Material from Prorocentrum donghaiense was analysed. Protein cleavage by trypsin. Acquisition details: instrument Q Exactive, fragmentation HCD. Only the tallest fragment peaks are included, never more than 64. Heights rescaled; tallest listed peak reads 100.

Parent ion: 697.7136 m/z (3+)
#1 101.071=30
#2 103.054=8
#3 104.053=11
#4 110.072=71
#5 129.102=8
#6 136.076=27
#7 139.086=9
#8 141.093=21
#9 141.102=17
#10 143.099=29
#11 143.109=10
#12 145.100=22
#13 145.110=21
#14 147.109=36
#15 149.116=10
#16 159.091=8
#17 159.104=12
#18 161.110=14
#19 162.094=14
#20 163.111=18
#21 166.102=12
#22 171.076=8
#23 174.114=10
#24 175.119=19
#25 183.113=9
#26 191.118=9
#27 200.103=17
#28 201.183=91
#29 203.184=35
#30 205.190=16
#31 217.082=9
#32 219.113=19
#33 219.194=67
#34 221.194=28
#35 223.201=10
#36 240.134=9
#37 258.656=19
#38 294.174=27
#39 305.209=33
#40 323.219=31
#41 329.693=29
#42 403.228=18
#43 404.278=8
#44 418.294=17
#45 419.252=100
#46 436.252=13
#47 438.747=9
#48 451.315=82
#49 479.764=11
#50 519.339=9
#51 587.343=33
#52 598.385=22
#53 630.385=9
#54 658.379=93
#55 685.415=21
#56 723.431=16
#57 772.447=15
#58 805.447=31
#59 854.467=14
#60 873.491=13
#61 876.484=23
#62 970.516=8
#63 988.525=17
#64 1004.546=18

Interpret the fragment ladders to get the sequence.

Neutral precursor mass: 2090.119 Da, from m/z 697.7136 at charge 3+.

y ions, from the C-terminus, starting at water plus a proton (19.018):
y1 451.315: +432.297 = K(+304.21)
y2 598.385: +147.070 = F
y3 685.415: +87.030 = S
y4 772.447: +87.032 = S
y5 873.491: +101.044 = T
y6 988.525: +115.034 = D
From the end of the y ladder to the whole peptide (MH+): 1102.60 = a gap, left open

b ladder, starting at 1.007 for a proton, read from the N-terminus:
b1 419.252: +418.245 = N with the terminal +304.21
b3 587.343: +168.091 = a gap consistent with A + P
b4 658.379: +71.036 = A
b5 805.447: +147.068 = F
b6 876.484: +71.037 = A
b7 1004.546: +128.062 = Q

Joining the ladders at b 1004.546 and y 988.525: 99.06 = V

Reading, N- to C-terminus: (itraq8)-N{168.091}AFAQVDTSSFK(itraq8) (unresolved stretches are given as masses).

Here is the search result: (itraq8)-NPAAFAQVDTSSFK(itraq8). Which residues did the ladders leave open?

- PA: calculated 168.090, observed 168.091
The whole peptide comes to 2090.126 Da, against 2090.119 measured.

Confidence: 99%
Peaks accounted for: b1 419.252 | b4 658.379 | y1 451.315 | tag ion 305.209 | b3 587.343 | b5 805.447 | immonium Q 101.071 | b6 876.484 | y2 598.385 | y3 685.415 | b7 1004.546 | y6 988.525 | y4 772.447 | y5 873.491 | a4 630.385 | int. PAA 240.134 | y6-H2O 970.516